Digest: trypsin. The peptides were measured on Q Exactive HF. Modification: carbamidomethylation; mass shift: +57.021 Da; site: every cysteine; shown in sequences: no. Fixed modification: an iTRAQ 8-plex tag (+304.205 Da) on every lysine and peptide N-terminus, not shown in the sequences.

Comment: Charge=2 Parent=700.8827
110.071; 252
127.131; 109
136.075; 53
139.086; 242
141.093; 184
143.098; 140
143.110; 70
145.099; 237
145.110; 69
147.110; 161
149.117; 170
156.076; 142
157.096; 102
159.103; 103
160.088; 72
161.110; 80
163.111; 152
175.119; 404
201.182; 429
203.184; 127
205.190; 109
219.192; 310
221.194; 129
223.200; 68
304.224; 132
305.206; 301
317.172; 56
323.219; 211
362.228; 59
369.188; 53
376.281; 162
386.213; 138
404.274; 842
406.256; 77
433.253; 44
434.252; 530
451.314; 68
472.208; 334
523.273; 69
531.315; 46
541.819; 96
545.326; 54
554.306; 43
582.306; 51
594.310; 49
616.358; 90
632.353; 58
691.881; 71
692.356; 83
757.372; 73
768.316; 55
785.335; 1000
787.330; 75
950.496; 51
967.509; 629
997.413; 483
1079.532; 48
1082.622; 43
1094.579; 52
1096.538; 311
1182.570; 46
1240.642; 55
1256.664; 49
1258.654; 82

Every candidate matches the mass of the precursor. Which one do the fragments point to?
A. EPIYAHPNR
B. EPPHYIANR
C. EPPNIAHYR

EPIYAHPNR, labeled A. In terms of matched b and y ions, the counts are 7 for A, 4 for B and 4 for C.

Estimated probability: 99%
Peak labels: 110.071 (imm. H) | 136.075 (imm. Y) | 175.119 (y1) | 369.188 (y3-NH3) | 386.213 (y3) | 406.256 (a1) | 434.252 (b1) | 523.273 (y4) | 582.306 (internal PIYAH) | 594.310 (y5) | 691.881 (parent-H2O++) | 757.372 (y6) | 967.509 (y8)